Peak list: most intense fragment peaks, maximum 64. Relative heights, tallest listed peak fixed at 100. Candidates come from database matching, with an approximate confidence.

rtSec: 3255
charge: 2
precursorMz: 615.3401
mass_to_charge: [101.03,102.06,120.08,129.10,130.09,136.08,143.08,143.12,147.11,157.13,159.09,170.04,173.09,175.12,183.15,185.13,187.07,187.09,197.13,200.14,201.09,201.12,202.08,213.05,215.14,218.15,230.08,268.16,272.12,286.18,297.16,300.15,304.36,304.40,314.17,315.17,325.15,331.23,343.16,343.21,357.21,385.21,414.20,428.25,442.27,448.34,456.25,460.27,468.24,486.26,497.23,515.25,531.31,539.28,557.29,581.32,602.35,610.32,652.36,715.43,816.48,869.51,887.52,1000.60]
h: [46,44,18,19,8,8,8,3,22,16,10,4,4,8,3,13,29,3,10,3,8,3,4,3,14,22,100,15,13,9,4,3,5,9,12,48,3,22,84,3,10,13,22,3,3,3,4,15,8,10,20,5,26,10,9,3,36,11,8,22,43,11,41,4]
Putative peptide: [+43.0058]-GEIATLAAEIAK
Match confidence: 0.85
Alternatives: none of these (0.15)
Monoisotopic mass: 1228.6663 Da | Precursor mass error: -0.5 ppm | Share of listed intensity explained: 83% | Cleavages seen: 11 of 11 | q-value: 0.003 | Protein match: Cilia- and flagella-associated protein 206 (PCOR1329_LOCUS70294, A0ABN9WSZ1) | Position in protein: 92-103
Fragment assignments:
147.11: y1 +K
218.15: y2 +A
331.23: y3 +I
460.27: y4 +E
531.31: y5 +A
602.35: y6 +A
715.43: y7 +L
816.48: y8 +T
887.52: y9 +A
1000.60: y10 +I
101.03: b1 +[+43.0058]-G
230.08: b2 +E
343.16: b3 +I
414.20: b4 +A
515.25: b5 +T
129.10: y1-H2O
130.09: y1-NH3
200.14: y2-H2O
201.12: y2-NH3
442.27: y4-H2O
869.51: y9-H2O
325.15: b3-H2O
497.23: b5-H2O
610.32: b6-H2O
202.08: a2
315.17: a3
143.08: internal AA
157.13: internal IA-CO
173.09: internal AT
185.13: internal IA
197.13: internal TL-H2O
201.09: internal AE
215.14: internal TL
268.16: internal IAT-H2O
272.12: internal AAE
286.18: internal IAT
314.17: internal EIA
357.21: internal ATLA
385.21: internal LAAE
102.06: imm(E)

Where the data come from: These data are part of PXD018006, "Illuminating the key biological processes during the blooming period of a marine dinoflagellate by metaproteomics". Sample source (organism): Prorocentrum donghaiense. Metaproteomic comparison of field-collected cells of the bloom-forming marine dinoflagellate Prorocentrum donghaiense at non-bloom, mid-bloom and late-bloom stages, asking how high biomass growth is sustained under low CO2 and inorganic nutrients. The deposited runs appear to be high-pH fractions of peptide samples. Sample conditions: material: cells (field phytoplankton); setting: coastal sea, dinoflagellate bloom area; extract: tryptic peptides, high-pH reversed-phase fraction. Cleavage enzyme: trypsin. How were the spectra acquired? On Q Exactive HF, using HCD.